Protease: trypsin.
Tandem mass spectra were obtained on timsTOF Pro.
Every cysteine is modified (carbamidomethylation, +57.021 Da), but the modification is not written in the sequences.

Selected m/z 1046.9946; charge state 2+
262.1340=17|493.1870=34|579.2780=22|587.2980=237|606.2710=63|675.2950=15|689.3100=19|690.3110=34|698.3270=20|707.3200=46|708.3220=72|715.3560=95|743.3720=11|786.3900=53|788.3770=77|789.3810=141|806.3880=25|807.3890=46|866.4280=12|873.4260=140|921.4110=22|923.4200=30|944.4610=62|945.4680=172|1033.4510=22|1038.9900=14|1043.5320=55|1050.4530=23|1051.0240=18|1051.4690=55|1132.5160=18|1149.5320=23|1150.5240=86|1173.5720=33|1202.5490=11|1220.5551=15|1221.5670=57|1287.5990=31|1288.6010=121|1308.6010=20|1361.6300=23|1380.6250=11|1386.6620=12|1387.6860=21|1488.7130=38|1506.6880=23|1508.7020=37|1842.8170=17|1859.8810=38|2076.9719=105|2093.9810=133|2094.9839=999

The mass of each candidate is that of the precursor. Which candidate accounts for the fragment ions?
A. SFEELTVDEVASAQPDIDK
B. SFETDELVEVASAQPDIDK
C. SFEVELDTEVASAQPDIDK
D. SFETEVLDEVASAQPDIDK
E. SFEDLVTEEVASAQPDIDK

Answer: A
Match counts for b and y ions: 17 for A, 11 for B, 11 for C, 13 for D and 11 for E.

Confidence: confident
Identified fragments:
y2 262.1340
b4 493.1870
y5 587.2980
b5 606.2710
b6-H2O 689.3100
y6-NH3 698.3270
b6 707.3200
y6 715.3560
y7 786.3900
b7-H2O 788.3770
b7 806.3880
y8 873.4260
b8 921.4110
y9 944.4610
y10 1043.5320
b9 1050.4530
b10 1149.5320
b11-H2O 1202.5490
b11 1220.5551
y12 1287.5990
y13 1386.6620
b14 1506.6880